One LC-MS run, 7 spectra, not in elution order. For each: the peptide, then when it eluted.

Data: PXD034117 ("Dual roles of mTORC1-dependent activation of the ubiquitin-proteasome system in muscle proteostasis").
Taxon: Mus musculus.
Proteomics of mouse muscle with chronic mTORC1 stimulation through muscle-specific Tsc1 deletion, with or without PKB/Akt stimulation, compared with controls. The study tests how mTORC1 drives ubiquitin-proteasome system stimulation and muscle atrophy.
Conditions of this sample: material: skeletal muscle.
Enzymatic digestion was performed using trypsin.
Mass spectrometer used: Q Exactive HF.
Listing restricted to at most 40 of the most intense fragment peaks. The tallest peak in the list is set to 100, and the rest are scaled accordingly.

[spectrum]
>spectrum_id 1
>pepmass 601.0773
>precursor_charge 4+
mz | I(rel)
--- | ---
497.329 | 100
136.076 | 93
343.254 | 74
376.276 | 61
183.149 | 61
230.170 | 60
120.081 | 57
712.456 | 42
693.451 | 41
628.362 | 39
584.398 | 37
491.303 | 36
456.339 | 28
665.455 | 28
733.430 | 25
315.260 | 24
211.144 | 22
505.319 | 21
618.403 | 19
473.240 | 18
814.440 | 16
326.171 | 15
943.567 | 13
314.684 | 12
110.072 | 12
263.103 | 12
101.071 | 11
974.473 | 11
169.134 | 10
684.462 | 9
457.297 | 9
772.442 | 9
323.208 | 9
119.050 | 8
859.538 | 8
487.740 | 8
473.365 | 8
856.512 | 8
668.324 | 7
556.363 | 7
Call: [+229.1629]-LPGPVYPIFDVC[+57.0215]WHDK[+229.1629]
Assignment confidence: 0.99
Lower-ranked matches: none
Peak assignments: b3 at 497.329, immonium Y at 136.076, b1 at 343.254, y1 at 376.276, int PI-28 at 183.149, cleaved tag at 230.170, immonium F at 120.081, b5 at 693.451, y3 at 628.362, y2 at 491.303, a5 at 665.455, a1 at 315.260, int PI at 211.144, int PIFD at 473.240, y4 at 814.440, y3^2+ at 314.684, immonium H at 110.072, int FD at 263.103, y5 at 974.473, y5^2+ at 487.740, b6 at 856.512, y8^2+ at 668.324
Further peaks fit a co-eluting peptide: [+229.1629]-LLQQFPLDLEK[+229.1629] (3+, m/z 601.37): b2 at 456.339, y2 at 505.319, b3 at 584.398, y3 at 618.403, b4 at 712.456, y4 at 733.430, y6 at 943.567
Recorded at 85.7 min

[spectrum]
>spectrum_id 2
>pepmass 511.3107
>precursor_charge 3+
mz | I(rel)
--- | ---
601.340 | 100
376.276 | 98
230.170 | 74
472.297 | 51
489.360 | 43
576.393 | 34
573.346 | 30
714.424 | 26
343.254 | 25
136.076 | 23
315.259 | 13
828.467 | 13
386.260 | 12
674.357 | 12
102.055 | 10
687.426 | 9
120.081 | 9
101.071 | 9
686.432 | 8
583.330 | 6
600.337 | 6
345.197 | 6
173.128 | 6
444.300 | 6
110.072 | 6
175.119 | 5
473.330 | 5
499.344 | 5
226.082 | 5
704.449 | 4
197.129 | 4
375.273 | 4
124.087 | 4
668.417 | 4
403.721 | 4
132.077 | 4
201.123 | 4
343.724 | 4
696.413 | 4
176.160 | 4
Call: [+229.1629]-IEELNQSLK[+229.1629]
Assignment confidence: 0.99
Lower-ranked matches: none
Peak assignments: b3 at 601.340, y1 at 376.276, cleaved tag at 230.170, b2 at 472.297, y2 at 489.360, y3 at 576.393, a3 at 573.346, b4 at 714.424, b1 at 343.254, a1 at 315.259, b5 at 828.467, immonium E at 102.055, y4-17 at 687.426, immonium Q at 101.071, a4 at 686.432, b3-18 at 583.330, int SL-28 at 173.128, a2 at 444.300, y4 at 704.449, int SL at 201.123, y4-18^2+ at 343.724, b4-18 at 696.413
Recorded at 58.3 min

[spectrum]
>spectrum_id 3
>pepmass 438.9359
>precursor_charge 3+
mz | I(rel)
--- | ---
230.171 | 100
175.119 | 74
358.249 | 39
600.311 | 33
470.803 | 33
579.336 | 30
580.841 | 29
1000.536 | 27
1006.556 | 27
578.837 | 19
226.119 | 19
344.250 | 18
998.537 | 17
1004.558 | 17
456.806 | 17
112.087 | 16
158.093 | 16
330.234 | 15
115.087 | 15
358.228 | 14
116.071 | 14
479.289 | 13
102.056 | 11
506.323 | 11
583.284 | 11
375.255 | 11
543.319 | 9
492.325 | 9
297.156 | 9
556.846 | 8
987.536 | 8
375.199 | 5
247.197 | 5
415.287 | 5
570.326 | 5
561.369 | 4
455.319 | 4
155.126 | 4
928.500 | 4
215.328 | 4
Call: [+229.1629]-QK[+229.1629]PQAER
Assignment confidence: 0.99
Lower-ranked matches: none
Peak assignments: cleaved tag at 230.171, y1 at 175.119, b2^2+ at 358.249, y5 at 600.311, b4^2+ at 470.803, immonium R-17 at 112.087, y1-17 at 158.093, a1 at 330.234, b1 at 358.228, y6^2+ at 479.289, immonium E at 102.056, b5^2+ at 506.323, y5-17 at 583.284, int PQA at 297.156, y3 at 375.199
Recorded at 17.2 min

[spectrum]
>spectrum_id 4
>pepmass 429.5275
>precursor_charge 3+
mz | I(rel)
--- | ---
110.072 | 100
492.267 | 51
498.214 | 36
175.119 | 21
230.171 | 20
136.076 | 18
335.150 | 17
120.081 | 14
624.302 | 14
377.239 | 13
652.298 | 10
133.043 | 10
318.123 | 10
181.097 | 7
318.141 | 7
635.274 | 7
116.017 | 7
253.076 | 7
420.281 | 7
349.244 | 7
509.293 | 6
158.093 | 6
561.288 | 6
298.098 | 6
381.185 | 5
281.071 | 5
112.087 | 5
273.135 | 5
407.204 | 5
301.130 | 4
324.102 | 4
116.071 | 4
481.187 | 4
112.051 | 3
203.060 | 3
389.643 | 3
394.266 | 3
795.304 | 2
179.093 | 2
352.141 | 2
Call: [+229.1629]-FDC[+57.0215]HYC[+57.0215]R
Assignment confidence: 0.99
Lower-ranked matches: none
Peak assignments: immonium H at 110.072, b2 at 492.267, y3 at 498.214, y1 at 175.119, cleaved tag at 230.171, immonium Y at 136.076, y2 at 335.150, immonium F at 120.081, a3 at 624.302, b1 at 377.239, b3 at 652.298, immonium C(cam) at 133.043, y2-17 at 318.123, y4^2+ at 318.141, y4 at 635.274, a1 at 349.244, y1-17 at 158.093, int C[+57.0215]H at 298.098, immonium R-17 at 112.087, int HY-28 at 273.135, int HY at 301.130, int YC[+57.0215] at 324.102, y3-17 at 481.187, y5-17^2+ at 389.643, y5 at 795.304
Recorded at 24.8 min

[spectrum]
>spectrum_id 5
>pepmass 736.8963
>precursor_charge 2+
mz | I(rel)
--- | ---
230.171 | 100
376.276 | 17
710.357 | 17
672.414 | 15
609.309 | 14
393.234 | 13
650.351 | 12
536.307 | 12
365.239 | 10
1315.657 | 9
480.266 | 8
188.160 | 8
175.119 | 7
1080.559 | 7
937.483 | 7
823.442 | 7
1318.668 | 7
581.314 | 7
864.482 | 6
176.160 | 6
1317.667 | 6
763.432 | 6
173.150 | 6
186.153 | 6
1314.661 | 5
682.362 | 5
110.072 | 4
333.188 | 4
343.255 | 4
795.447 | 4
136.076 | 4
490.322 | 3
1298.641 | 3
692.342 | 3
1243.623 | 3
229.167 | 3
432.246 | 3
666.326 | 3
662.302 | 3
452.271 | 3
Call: [+229.1629]-YSETLNC[+57.0215]K[+229.1629]
Assignment confidence: 0.99
Lower-ranked matches: none
Peak assignments: cleaved tag at 230.171, y1 at 376.276, b4 at 710.357, b3 at 609.309, b1 at 393.234, y3 at 650.351, y2 at 536.307, a1 at 365.239, b2 at 480.266, y7 at 1080.559, b6 at 937.483, b5 at 823.442, a3 at 581.314, y5 at 864.482, y4 at 763.432, a4 at 682.362, a5 at 795.447, immonium Y at 136.076, b4-18 at 692.342, a2 at 452.271
Recorded at 33.6 min

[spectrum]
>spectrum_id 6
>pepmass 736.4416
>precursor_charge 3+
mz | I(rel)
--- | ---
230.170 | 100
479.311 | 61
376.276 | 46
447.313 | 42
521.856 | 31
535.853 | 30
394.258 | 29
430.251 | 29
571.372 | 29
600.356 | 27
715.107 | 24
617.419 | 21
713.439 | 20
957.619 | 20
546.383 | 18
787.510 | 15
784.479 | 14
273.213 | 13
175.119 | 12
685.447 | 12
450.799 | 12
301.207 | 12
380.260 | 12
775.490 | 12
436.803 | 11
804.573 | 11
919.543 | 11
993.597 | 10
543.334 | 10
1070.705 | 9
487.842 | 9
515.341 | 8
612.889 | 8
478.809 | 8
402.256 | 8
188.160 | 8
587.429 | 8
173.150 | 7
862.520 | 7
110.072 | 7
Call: [+229.1629]-K[+229.1629]AEIGIAM[+15.9949]GSGTAVAK[+229.1629]
Assignment confidence: 0.99
Lower-ranked matches: none
Peak assignments: cleaved tag at 230.170, b5^2+ at 479.311, y1 at 376.276, y2 at 447.313, b6^2+ at 535.853, b3^2+ at 394.258, b7^2+ at 571.372, parent-64^3+ at 715.107, y4 at 617.419, b5 at 957.619, y3 at 546.383, b3 at 787.510, b4^2+ at 450.799, y6 at 775.490, y8 at 919.543, b6 at 1070.705, b1 at 587.429, y7 at 862.520
Recorded at 42.3 min

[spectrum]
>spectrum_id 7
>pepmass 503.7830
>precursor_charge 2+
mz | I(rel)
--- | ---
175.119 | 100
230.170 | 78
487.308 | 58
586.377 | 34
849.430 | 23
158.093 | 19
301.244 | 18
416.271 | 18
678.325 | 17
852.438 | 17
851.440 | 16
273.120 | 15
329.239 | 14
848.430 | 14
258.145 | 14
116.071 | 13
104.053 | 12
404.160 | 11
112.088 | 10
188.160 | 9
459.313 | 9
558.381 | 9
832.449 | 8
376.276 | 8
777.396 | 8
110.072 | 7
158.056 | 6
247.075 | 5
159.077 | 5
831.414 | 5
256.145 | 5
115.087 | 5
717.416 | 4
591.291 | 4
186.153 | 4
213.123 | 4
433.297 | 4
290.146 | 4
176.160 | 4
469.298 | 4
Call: [+229.1629]-VSAVMDR
Assignment confidence: 0.99
Lower-ranked matches: none
Peak assignments: y1 at 175.119, cleaved tag at 230.170, b3 at 487.308, b4 at 586.377, y1-17 at 158.093, a1 at 301.244, b2 at 416.271, y6 at 678.325, y2-17 at 273.120, b1 at 329.239, int SAV at 258.145, immonium M at 104.053, y3-17 at 404.160, immonium R-17 at 112.088, a3 at 459.313, a4 at 558.381, b6 at 832.449, int MD at 247.075, int SA at 159.077, b5 at 717.416, y5 at 591.291, y2 at 290.146, b3-18 at 469.298
Recorded at 31.7 min